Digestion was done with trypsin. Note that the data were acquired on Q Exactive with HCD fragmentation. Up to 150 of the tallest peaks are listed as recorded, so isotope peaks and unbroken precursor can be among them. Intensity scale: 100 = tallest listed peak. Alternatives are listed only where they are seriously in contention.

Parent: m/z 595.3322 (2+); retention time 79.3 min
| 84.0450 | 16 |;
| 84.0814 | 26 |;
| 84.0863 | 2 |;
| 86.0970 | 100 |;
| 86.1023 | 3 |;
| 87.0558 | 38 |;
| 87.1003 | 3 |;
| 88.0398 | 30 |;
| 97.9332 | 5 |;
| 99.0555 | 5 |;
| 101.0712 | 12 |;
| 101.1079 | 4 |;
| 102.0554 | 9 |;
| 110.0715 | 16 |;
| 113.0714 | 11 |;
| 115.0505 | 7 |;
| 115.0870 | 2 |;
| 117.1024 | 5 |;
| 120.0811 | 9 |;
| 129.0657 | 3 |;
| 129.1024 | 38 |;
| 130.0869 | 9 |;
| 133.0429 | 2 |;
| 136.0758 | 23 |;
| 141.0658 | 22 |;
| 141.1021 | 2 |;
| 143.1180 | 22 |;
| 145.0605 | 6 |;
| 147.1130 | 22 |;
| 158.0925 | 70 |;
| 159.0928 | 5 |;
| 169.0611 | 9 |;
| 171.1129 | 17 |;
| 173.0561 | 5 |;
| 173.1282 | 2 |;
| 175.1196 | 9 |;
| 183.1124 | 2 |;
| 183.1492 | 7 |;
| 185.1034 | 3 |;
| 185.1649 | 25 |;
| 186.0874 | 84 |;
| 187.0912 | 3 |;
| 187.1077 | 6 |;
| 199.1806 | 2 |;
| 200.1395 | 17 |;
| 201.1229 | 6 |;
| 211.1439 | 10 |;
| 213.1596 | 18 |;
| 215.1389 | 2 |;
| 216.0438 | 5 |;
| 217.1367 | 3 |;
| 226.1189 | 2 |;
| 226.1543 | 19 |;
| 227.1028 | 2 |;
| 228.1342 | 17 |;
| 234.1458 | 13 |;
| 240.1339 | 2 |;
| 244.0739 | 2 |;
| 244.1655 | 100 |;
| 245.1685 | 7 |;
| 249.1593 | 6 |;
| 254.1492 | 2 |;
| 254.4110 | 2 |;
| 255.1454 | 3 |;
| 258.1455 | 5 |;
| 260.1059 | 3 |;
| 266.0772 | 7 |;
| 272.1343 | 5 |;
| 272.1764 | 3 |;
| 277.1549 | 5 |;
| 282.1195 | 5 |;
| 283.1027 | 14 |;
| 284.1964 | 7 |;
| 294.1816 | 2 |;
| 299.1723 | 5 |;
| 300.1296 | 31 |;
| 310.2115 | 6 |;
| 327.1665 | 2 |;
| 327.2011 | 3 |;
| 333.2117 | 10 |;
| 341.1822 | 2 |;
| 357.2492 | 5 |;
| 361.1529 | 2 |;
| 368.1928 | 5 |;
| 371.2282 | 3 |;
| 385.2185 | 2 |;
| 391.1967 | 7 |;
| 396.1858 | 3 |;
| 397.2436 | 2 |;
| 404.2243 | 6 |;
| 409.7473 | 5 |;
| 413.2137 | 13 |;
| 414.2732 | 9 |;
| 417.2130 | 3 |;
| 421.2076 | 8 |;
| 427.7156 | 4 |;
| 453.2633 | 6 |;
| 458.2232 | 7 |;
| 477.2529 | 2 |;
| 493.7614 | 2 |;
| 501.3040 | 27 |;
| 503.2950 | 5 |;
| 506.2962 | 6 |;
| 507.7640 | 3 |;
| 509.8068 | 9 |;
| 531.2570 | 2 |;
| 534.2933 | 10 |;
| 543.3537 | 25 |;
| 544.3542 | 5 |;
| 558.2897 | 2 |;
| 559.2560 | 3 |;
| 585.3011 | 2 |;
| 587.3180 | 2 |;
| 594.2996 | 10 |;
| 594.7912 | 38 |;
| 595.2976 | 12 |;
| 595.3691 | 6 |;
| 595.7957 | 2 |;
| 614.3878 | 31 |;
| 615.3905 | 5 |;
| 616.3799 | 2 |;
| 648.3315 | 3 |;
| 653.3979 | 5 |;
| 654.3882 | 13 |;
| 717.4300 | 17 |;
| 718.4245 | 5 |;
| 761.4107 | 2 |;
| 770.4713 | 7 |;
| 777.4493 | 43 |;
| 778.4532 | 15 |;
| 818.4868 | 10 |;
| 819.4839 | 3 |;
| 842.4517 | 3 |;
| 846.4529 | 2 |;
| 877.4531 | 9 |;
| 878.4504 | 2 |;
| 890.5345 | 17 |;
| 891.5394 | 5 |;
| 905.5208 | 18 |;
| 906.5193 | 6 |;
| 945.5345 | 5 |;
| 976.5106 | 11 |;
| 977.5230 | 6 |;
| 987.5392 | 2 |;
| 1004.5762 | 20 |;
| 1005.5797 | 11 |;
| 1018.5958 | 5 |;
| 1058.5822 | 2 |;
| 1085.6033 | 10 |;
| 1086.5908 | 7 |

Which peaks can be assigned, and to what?
y1: 147.1130
y2: 244.1655
y3: 357.2492
y4: 414.2732
y5: 501.3040
y6: 614.3878
y7: 777.4493
y8: 890.5345
y9: 1004.5762
b2: 186.0874
b3: 300.1296
b4: 413.2137
y1-H2O: 129.1024
y1-NH3: 130.0869
y2-H2O: 226.1543
y4-NH3: 397.2436
y10-NH3: 1058.5822
b2-NH3: 169.0611
b3-H2O: 282.1195
b3-NH3: 283.1027
b4-NH3: 396.1858
b5-NH3: 559.2560
a1: 87.0558
a2: 158.0925
a3: 272.1343
a4: 385.2185
int GL-CO: 143.1180
int SG: 145.0605
int GL: 171.1129
int IS-CO: 173.1282
int IS-H2O: 183.1124
int LP-CO: 183.1492
int NL-CO: 200.1395
int IS: 201.1229
int LP: 211.1439
int NL: 228.1342
int ISG-H2O: 240.1339
int LY-CO: 249.1593
int ISG: 258.1455
int LY: 277.1549
int ANL: 299.1723
int ISGL: 371.2282
int NLY: 391.1967
int YISG: 421.2076
imm(K-NH3): 84.0814
imm(L/I): 86.0970
imm(K): 101.1079
imm(Y): 136.0758
imm(L/I) isotope: 87.1003
b2 isotope: 187.0912
y2 isotope: 245.1685
y6 isotope: 615.3905
y7 isotope: 778.4532
y8 isotope: 891.5394
y9 isotope: 1005.5797

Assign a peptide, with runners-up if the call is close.
NANLYISGLPK (99%)

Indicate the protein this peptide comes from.
RRM domain-containing protein (NEMVEDRAFT_v1g214798, A7SN30), residues 95 to 105; the same sequence is also encoded elsewhere (other genes: 2).